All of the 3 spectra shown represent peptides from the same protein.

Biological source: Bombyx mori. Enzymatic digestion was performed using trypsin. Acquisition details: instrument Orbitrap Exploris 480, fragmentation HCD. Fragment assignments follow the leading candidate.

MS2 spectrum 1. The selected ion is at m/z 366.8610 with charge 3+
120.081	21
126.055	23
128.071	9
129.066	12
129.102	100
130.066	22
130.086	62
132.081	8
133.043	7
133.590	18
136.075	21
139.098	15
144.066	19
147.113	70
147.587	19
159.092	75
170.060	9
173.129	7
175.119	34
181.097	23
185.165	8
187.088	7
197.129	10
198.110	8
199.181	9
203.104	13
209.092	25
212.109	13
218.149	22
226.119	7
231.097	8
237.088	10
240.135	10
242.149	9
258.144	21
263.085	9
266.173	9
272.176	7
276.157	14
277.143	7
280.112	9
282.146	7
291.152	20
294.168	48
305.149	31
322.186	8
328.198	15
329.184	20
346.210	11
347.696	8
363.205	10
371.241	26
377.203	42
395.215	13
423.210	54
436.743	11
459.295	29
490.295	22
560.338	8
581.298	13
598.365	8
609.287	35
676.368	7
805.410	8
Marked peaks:
y(1) +K: 147.11
y(2) +E: 276.16
y(3) +T: 377.20
y(5) +WI: 676.37
y(6) +E: 805.41
b(2) +RH: 294.17
b(2)++: 147.59
b(3) +E: 423.21
b(3)++: 212.11
b(4) +W: 609.29
b(4)++: 305.15
y(1)-H2O: 129.10
y(1)-NH3: 130.09
y(2)-H2O: 258.14
y(2)-NH3++: 130.07
b(2)-NH3: 277.14
b(3)-H2O++: 203.10
a(2): 266.17
a(3): 395.22
a(4): 581.30
internal-TE: 231.10
immonium W: 159.09
Candidate: RHEWITEK (prob. 99%)

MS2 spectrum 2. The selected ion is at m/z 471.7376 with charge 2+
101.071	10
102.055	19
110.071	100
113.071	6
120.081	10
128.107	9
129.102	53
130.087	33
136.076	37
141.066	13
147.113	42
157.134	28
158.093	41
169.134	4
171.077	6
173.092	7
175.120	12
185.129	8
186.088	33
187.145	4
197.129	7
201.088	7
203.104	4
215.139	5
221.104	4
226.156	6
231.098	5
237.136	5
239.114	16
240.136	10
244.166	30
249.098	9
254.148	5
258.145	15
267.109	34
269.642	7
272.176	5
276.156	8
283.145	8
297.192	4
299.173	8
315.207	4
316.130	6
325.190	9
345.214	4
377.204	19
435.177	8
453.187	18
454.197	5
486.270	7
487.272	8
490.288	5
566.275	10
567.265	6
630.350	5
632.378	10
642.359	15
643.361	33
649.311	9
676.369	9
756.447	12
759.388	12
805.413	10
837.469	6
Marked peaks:
y(1) +K: 147.11
y(2) +E: 276.16
y(3) +T: 377.20
y(4) +I: 490.29
y(5) +W: 676.37
y(6) +E: 805.41
b(2) +HE: 267.11
b(3) +W: 453.19
b(4) +I: 566.28
y(1)-H2O: 129.10
y(1)-NH3: 130.09
y(2)-H2O: 258.15
y(4)-NH3++: 237.14
b(2)-H2O: 249.10
b(3)-H2O: 435.18
b(5)-H2O: 649.31
a(2): 239.11
immonium E: 102.06
immonium H: 110.07
Candidate: HEWITEK (prob. 99%)

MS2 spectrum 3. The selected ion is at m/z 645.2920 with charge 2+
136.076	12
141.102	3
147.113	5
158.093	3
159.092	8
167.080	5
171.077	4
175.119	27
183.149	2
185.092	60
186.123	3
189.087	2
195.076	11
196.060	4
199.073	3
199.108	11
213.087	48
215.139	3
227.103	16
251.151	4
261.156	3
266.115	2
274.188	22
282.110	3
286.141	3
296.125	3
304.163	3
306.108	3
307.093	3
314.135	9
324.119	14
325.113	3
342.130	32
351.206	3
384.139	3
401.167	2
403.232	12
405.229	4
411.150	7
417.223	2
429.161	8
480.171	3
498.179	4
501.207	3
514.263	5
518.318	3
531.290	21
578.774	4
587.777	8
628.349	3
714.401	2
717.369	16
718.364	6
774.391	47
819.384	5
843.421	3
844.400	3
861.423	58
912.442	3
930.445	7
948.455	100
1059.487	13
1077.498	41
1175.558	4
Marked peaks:
y(1) +R: 175.12
y(2) +V: 274.19
y(3) +E: 403.23
y(4) +Q: 531.29
y(5) +W: 717.37
y(6) +G: 774.39
y(7) +S: 861.42
y(8) +S: 948.46
y(9) +E: 1077.50
y(10)++ +P: 587.78
b(2) +DP: 213.09
b(3) +E: 342.13
b(4) +S: 429.16
y(1)-NH3: 158.09
y(4)-NH3: 514.26
y(7)-NH3: 844.40
y(8)-H2O: 930.45
y(9)-H2O: 1059.49
y(10)-H2O++: 578.77
b(2)-H2O: 195.08
b(3)-H2O: 324.12
b(4)-H2O: 411.15
b(5)-H2O: 498.18
a(2): 185.09
a(3): 314.14
a(4): 401.17
internal-PE-CO: 199.11
internal-PE: 227.10
internal-GWQE: 501.21
immonium W: 159.09
Candidate: DPESSGWQEVR (prob. 99%)

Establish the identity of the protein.
Eukaryotic translation initiation factor 3 subunit A (A0A8R2APM8).

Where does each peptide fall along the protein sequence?
RHEWITEK (807-814), HEWITEK (808-814), DPESSGWQEVR (1169-1179).

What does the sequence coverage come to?
covered=19; length=1180 residues; coverage=2%